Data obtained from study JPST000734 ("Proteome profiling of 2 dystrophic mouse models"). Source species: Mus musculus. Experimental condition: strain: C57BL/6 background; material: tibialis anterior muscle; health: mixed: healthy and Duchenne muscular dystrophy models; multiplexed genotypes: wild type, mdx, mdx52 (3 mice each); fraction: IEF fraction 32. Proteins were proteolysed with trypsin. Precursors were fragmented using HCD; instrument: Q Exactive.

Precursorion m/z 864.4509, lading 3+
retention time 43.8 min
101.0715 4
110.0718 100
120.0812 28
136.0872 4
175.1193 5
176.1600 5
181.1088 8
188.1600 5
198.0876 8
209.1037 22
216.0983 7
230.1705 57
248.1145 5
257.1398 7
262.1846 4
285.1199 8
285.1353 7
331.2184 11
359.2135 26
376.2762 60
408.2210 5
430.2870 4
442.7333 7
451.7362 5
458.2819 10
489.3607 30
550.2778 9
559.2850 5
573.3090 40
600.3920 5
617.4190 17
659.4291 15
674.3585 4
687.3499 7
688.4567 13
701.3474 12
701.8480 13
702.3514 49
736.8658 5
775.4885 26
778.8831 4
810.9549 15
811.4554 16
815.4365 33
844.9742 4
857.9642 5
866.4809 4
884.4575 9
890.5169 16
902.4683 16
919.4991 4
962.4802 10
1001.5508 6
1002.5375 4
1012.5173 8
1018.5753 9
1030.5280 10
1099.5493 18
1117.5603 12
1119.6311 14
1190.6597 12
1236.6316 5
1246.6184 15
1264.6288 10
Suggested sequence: [+229.1629]-EVDELSQSFHATQDSAQLK[+229.1629] (confidence 99%)
PTMs: a TMT 6/10/11-plex tag on the N-terminus and a TMT 6/10/11-plex tag on K19 | Elemental formula: C106[13C]8H181N27[15N]2O39 | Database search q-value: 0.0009 | Protein: Protein Niban 1 (Niban1, Q3UW53) | Taxon: Mus musculus | Neutral mass: 2590.331 Da
Explained peaks: 101.0715: Q immonium, 110.0718: H immonium, 120.0812: F immonium, 181.1088: int. HA-CO, 198.0876: int. SQ-H2O, 209.1037: int. HA, 216.0983: int. SQ, 230.1705: whole tag, 257.1398: int. FH-CO, 285.1353: int. FH, 331.2184: a1, 359.2135: b1, 376.2762: y1, 430.2870: a2, 458.2819: b2, 489.3607: y2, 573.3090: b3, 600.3920: y3-NH3, 617.4190: y3, 674.3585: a4, 688.4567: y4, 701.3474: b10++, 701.8480: b10++ 13C, 702.3514: b4, 736.8658: b11++, 775.4885: y5, 778.8831: b12-NH3++, 815.4365: b5, 884.4575: b6-H2O, 890.5169: y6, 902.4683: b6, 1001.5508: y7-NH3, 1002.5375: a7, 1012.5173: b7-H2O, 1018.5753: y7, 1030.5280: b7, 1099.5493: b8-H2O, 1117.5603: b8, 1119.6311: y8, 1190.6597: y9, 1236.6316: a9, 1246.6184: b9-H2O, 1264.6288: b9